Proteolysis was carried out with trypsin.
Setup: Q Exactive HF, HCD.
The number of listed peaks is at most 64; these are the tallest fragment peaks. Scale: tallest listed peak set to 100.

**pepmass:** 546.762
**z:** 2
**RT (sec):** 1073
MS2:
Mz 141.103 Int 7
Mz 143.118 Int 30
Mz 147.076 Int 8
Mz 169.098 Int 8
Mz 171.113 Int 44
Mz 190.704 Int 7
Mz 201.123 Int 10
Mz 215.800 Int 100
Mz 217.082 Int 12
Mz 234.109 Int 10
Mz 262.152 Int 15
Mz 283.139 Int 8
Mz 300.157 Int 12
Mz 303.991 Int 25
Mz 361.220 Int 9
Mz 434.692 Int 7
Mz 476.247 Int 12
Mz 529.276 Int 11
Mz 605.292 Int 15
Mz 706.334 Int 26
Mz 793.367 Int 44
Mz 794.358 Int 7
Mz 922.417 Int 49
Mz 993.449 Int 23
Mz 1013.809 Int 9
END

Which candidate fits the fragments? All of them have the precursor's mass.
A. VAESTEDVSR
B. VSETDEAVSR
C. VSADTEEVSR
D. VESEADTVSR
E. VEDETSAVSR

Final answer: A, VAESTEDVSR. Series b and y, matched ions: 10 for A, 3 for B, 3 for C, 3 for D and 3 for E.

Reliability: 0.99
Peak annotations:
y2: 262.152
y3: 361.220
y4: 476.247
y5: 605.292
y6: 706.334
y7: 793.367
y8: 922.417
y9: 993.449
b2: 171.113
b3: 300.157
a2: 143.118
internal ES: 217.082